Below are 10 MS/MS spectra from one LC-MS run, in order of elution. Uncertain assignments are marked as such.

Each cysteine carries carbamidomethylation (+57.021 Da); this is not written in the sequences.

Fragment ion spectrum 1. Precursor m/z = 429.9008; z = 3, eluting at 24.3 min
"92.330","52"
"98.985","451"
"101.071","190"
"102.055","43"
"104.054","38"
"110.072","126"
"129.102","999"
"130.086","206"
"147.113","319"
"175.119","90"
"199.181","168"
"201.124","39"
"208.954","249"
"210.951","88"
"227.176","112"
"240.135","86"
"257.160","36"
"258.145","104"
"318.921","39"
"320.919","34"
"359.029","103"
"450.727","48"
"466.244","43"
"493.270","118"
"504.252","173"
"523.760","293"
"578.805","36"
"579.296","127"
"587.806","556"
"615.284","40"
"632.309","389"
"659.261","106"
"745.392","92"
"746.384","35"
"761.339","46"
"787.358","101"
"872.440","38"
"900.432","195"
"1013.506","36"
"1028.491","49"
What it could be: {"IKDREEEIQK": "fairly high"}
What each peak is: 101.071 (Imm-Q), 102.055 (Imm-E), 129.102 (y1-H2O), 130.086 (y1-NH3), 147.113 (y1), 257.160 (b4²⁺), 258.145 (y2-NH3), 450.727 (b7²⁺), 466.244 (y7²⁺), 523.760 (y8²⁺), 578.805 (y9-H2O²⁺), 579.296 (y9-NH3²⁺), 587.806 (y9²⁺), 900.432 (b7), 1028.491 (y8-H2O)

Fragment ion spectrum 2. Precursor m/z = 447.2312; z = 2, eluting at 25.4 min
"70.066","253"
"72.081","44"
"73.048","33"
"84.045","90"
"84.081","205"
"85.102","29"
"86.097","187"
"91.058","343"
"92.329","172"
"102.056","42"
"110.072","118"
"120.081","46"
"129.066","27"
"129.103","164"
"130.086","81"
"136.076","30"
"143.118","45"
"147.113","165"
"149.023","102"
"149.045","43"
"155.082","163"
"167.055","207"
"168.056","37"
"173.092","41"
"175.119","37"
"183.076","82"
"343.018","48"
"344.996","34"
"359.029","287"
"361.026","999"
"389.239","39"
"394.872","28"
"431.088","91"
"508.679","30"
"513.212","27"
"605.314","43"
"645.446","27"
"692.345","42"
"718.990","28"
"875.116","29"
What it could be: unknown

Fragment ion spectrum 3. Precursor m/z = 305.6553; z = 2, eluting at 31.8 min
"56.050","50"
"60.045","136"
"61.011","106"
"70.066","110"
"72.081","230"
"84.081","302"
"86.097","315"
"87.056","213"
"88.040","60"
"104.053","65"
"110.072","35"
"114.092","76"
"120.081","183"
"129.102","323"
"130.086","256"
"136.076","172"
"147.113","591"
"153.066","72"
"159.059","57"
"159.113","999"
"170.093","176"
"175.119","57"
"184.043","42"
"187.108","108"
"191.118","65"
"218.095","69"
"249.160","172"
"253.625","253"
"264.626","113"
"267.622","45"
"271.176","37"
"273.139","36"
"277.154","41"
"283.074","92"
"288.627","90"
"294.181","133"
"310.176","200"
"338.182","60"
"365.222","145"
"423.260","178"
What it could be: none found

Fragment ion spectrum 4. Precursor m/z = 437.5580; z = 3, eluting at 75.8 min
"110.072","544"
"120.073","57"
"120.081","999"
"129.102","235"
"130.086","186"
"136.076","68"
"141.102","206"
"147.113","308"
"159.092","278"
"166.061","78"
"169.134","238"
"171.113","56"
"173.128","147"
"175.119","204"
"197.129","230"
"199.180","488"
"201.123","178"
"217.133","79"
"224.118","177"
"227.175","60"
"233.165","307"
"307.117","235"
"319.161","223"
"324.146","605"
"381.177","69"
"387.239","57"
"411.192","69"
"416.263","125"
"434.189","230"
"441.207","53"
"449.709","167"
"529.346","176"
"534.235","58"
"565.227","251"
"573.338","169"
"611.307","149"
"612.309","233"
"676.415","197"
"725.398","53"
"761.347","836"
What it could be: unassigned

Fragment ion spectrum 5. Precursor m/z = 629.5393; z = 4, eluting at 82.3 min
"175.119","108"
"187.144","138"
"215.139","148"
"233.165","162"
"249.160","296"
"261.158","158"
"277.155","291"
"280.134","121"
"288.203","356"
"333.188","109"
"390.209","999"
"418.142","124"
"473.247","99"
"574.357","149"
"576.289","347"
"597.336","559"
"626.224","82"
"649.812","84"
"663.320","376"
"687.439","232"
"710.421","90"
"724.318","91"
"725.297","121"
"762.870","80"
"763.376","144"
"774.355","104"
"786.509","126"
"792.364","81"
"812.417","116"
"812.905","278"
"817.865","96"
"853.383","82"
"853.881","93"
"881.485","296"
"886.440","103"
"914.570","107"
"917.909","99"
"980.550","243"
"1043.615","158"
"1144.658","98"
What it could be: no reliable match

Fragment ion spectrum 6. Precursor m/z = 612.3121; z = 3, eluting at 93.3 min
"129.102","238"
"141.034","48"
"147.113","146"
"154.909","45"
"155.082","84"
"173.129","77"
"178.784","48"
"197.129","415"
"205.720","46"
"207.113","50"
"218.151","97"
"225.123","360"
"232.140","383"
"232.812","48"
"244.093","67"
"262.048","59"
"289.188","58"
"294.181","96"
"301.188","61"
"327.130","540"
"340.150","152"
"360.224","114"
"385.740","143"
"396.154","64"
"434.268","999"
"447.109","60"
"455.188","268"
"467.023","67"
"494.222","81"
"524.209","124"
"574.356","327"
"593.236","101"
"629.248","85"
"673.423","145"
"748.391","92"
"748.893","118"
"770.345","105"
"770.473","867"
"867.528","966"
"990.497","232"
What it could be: {"[Gln->pyro-Glu]-QLDPGGDQSSPPVTLAAAK": "high"}
What each peak is: 129.102 (y1-H2O), 147.113 (y1), 155.082 (int PG), 197.129 (a2), 207.113 (b2-H2O), 218.151 (y2), 225.123 (b2), 244.093 (int DQ), 289.188 (y3), 294.181 (int PPV), 327.130 (int DPGG), 340.150 (b3), 360.224 (y4), 385.740 (y8²⁺), 434.268 (y9²⁺), 455.188 (int PGGDQ), 494.222 (b5), 574.356 (y6), 673.423 (y7), 748.391 (y16²⁺), 748.893 (y16²⁺ M+1), 770.473 (y8), 867.528 (y9)

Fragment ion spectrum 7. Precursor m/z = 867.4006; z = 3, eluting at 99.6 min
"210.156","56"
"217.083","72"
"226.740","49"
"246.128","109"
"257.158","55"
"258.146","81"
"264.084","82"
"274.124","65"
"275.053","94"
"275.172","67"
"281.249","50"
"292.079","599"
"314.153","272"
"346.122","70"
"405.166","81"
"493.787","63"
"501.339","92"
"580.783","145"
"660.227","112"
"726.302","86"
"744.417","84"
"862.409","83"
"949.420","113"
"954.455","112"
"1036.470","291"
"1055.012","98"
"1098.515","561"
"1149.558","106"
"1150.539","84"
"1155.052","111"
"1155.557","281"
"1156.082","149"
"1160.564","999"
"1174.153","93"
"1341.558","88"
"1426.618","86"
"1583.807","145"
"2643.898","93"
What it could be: no confident match

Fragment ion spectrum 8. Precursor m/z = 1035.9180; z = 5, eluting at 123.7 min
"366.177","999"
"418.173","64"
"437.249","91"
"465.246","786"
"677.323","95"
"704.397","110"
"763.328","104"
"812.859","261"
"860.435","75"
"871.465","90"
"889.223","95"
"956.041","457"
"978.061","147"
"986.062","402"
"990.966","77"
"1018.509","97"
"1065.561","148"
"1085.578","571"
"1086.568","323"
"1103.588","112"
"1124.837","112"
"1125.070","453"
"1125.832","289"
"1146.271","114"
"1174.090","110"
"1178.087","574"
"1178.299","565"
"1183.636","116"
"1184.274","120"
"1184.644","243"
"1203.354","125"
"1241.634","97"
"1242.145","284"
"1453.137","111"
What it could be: unassigned

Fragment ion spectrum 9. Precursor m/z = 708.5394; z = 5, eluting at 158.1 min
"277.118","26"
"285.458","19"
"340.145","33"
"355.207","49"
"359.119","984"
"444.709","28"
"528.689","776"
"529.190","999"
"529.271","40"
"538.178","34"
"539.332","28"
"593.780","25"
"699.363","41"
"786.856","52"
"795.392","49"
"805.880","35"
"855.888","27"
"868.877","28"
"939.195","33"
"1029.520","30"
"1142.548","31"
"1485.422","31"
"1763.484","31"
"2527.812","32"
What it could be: no confident match

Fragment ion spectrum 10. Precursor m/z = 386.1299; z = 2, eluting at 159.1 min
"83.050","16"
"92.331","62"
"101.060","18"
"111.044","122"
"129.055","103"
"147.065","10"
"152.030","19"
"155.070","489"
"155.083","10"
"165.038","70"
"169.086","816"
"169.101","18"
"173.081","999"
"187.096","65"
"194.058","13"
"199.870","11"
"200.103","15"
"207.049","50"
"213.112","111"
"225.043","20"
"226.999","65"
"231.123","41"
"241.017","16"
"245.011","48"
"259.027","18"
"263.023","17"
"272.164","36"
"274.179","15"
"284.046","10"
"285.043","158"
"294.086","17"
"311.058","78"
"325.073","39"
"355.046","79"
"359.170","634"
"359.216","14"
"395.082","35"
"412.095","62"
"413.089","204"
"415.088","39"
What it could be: none found

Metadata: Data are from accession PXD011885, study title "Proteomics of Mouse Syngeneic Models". This sample is of Mus musculus origin. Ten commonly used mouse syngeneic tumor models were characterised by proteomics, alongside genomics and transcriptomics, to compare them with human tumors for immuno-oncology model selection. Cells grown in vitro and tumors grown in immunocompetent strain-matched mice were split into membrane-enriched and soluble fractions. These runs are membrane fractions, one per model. Conditions of this sample: strain: 4T1; tumor type: breast cancer; extract: membrane-enriched fraction. Protease used: trypsin. Spectra from Q Exactive, fragmentation method HCD.